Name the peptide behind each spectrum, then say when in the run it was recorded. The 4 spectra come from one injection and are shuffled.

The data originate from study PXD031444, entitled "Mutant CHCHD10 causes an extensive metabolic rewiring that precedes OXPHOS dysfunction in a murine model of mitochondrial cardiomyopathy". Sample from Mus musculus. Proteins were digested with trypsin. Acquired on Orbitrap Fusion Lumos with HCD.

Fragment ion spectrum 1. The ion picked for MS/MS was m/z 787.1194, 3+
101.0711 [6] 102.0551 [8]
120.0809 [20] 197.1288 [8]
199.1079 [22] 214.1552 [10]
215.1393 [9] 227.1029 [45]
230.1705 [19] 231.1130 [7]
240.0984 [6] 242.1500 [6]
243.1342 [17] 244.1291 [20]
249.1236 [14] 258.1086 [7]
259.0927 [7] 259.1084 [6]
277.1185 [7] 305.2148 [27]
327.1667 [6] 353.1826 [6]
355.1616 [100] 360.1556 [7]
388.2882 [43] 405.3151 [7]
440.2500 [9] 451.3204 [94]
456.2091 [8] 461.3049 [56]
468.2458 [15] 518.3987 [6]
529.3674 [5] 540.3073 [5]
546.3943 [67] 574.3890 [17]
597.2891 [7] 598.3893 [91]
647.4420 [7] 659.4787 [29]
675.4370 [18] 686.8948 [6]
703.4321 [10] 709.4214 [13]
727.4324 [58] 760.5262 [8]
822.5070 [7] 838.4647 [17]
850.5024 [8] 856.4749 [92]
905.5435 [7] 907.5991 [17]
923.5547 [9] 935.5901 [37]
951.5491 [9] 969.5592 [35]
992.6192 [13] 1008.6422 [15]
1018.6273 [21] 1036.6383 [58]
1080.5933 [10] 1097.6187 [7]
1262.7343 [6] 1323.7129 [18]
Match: IK(tmtpro)IEFTPEQIEEFK(tmtpro) (99%)
Peaks accounted for: {"101.0711": "imm(Q)", "102.0551": "imm(E)", "120.0809": "imm(F)", "199.1079": "int TP", "214.1552": "int QI-CO", "215.1393": "int IE-CO", "227.1029": "int PE", "231.1130": "int FT-H2O", "240.0984": "int EQ-H2O", "242.1500": "int QI", "243.1342": "int IE", "249.1236": "int FT", "258.1086": "int EQ", "259.0927": "int EE", "259.1084": "int EF-H2O", "277.1185": "int EF", "305.2148": "whole tag", "355.1616": "int PEQ", "451.3204": "y1", "456.2091": "int TPEQ", "468.2458": "int PEQI", "518.3987": "a2", "529.3674": "b2-NH3", "540.3073": "y6-H2O²⁺", "546.3943": "b2", "597.2891": "int PEQIE", "598.3893": "y2", "659.4787": "b3", "675.4370": "int K(tmtpro)IE", "686.8948": "b9-H2O²⁺", "709.4214": "y3-H2O", "727.4324": "y3", "822.5070": "int K(tmtpro)IEF", "838.4647": "y4-H2O", "856.4749": "y4", "907.5991": "a5", "935.5901": "b5", "951.5491": "y5-H2O", "969.5592": "y5", "1008.6422": "a6", "1018.6273": "b6-H2O", "1036.6383": "b6", "1080.5933": "y6-NH3", "1097.6187": "y6", "1262.7343": "b8", "1323.7129": "y8"}
Eluted at 81.6 min

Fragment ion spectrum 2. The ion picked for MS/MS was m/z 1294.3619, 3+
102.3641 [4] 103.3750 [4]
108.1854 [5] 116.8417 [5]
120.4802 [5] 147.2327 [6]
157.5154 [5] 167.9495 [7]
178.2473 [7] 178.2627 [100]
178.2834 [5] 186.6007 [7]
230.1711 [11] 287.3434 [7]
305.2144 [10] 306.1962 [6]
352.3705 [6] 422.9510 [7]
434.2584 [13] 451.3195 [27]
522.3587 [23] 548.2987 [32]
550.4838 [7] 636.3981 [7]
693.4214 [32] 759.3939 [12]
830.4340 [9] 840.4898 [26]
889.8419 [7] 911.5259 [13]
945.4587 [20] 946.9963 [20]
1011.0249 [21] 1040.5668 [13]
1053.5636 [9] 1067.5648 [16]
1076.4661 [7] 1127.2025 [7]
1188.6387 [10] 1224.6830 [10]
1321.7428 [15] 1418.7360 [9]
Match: (tmtpro)-ENPNAN(deam)K(tmtpro)GTLEDQIIQANPALEAFGNAK(tmtpro) (90%)
Peaks accounted for: {"305.2144": "whole tag", "434.2584": "b1", "451.3195": "y1", "522.3587": "y2", "548.2987": "b2", "636.3981": "y3", "693.4214": "y4", "759.3939": "b4", "830.4340": "b5", "840.4898": "y5", "911.5259": "y6", "945.4587": "b6", "946.9963": "b12²⁺", "1011.0249": "b13²⁺", "1040.5668": "y7", "1067.5648": "b14²⁺", "1224.6830": "y9", "1321.7428": "y10"}
Eluted at 91.8 min

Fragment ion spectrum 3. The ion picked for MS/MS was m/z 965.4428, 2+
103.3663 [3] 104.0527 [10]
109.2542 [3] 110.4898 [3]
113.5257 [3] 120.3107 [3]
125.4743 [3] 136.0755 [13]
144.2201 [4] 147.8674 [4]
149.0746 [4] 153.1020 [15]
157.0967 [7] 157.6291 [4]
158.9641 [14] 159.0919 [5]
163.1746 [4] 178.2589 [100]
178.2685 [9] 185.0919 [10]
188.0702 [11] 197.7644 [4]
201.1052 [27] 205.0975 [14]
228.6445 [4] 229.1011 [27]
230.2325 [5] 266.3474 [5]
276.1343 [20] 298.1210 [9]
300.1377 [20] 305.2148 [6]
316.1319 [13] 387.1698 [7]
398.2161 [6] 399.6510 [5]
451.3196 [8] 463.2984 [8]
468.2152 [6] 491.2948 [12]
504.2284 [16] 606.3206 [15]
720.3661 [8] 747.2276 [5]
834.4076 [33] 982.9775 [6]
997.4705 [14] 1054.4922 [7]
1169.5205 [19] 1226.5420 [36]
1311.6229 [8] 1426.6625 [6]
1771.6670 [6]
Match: (tmtpro)-WDNNYGDGISPMAW (99%)
Peaks accounted for: {"104.0527": "imm(M)", "136.0755": "imm(Y)", "159.0919": "imm(W)", "205.0975": "y1", "276.1343": "y2", "298.1210": "int SPM-H2O", "300.1377": "int PMA", "305.2148": "whole tag", "316.1319": "int SPM", "387.1698": "int SPMA", "463.2984": "a1", "491.2948": "b1", "504.2284": "y4", "606.3206": "b2", "720.3661": "b3", "834.4076": "b4", "997.4705": "b5", "1054.4922": "b6", "1169.5205": "b7", "1226.5420": "b8", "1426.6625": "b10"}
Eluted at 97.1 min

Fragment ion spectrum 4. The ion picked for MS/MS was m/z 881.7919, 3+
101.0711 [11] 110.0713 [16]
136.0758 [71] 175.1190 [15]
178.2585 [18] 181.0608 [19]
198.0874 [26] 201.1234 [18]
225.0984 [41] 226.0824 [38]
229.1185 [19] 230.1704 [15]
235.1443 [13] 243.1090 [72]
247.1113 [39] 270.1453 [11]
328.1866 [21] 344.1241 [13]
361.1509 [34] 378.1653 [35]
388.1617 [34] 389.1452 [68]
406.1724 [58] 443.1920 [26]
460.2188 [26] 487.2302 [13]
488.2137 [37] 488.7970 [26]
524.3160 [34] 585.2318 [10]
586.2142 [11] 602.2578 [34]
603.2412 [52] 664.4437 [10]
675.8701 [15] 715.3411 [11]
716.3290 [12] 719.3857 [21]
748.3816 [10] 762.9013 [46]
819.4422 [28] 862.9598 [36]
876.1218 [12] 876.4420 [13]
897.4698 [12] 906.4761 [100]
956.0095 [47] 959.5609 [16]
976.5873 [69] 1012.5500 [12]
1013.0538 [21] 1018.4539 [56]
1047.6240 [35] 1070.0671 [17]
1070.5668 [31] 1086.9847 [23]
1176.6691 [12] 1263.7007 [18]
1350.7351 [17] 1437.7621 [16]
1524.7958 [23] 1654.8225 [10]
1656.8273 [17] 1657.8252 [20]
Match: QNYVDLVSSLSSSSEAPSQGK(tmtpro)R (99%)
Peaks accounted for: {"101.0711": "a1", "136.0758": "imm(Y)", "175.1190": "y1", "201.1234": "int SL", "225.0984": "b2-H2O", "226.0824": "b2-NH3", "229.1185": "int DL", "243.1090": "b2", "328.1866": "int VDL", "378.1653": "int YVD", "388.1617": "b3-H2O", "389.1452": "b3-NH3", "406.1724": "b3", "487.2302": "b4-H2O", "488.2137": "b4-NH3", "488.7970": "y6²⁺", "524.3160": "y7²⁺", "602.2578": "b5-H2O", "603.2412": "b5-NH3", "664.4437": "y3", "675.8701": "y10²⁺", "715.3411": "b6-H2O", "716.3290": "b6-NH3", "719.3857": "y11²⁺", "762.9013": "y12²⁺", "819.4422": "y13²⁺", "862.9598": "y14²⁺", "876.1218": "parent-NH3³⁺", "897.4698": "y15-H2O²⁺", "906.4761": "y15²⁺", "956.0095": "y16²⁺", "959.5609": "y6-NH3", "976.5873": "y6", "1012.5500": "y17²⁺", "1013.0538": "y17²⁺ 13C", "1047.6240": "y7", "1070.0671": "y18²⁺", "1070.5668": "y18²⁺ 13C", "1176.6691": "y8", "1263.7007": "y9", "1350.7351": "y10", "1437.7621": "y11", "1524.7958": "y12"}
Eluted at 60.9 min